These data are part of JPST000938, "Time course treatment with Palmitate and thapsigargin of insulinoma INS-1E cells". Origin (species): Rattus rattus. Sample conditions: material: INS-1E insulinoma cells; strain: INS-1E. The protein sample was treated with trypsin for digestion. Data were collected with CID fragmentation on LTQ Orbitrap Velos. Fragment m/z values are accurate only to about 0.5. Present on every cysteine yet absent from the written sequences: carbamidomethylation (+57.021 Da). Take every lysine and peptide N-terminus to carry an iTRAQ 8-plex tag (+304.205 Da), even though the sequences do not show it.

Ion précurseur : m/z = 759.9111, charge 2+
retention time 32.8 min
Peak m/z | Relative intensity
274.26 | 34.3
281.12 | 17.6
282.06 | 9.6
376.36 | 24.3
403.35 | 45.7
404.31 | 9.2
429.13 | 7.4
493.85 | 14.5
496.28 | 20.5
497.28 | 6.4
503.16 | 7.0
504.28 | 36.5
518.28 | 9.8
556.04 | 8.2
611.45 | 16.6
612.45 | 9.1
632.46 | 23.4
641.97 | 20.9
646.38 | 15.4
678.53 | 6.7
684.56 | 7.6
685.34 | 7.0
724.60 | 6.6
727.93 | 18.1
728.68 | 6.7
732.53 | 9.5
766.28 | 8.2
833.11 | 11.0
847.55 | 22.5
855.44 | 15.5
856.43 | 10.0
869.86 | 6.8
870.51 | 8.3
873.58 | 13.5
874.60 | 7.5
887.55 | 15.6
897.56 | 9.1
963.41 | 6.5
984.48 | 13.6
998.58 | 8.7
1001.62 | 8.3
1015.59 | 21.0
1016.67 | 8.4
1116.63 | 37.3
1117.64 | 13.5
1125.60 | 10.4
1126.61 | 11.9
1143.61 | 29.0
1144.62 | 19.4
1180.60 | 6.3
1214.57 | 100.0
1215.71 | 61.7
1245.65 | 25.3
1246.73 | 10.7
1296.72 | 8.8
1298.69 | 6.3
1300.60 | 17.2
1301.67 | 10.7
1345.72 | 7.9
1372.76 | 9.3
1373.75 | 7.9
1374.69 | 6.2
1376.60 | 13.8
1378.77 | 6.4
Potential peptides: {"AQQQLQDEVR": "99%"}
Modifications: only the fixed ones
Calculated mass: 1517.8105 Da
Explained intensity: 45%
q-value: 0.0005
Measured neutral mass: 1517.808 Da
Peak labels:
403.35  y3
1116.63  b7
504.28  b2
274.26  y2
1143.61  y9
1245.65  b8
376.36  b1
632.46  b3
1015.59  y8
1144.62  y9 iso1
887.55  y7
646.38  y5
873.58  b5
1117.64  b7 iso1
1126.61  y9-NH3
1246.73  b8 iso1
1125.60  y9-H2O
518.28  y4
732.53  a4
404.31  y3 iso1
998.58  y8-NH3
1016.67  y8 iso1
870.51  y7-NH3
1001.62  b6
874.60  b5 iso1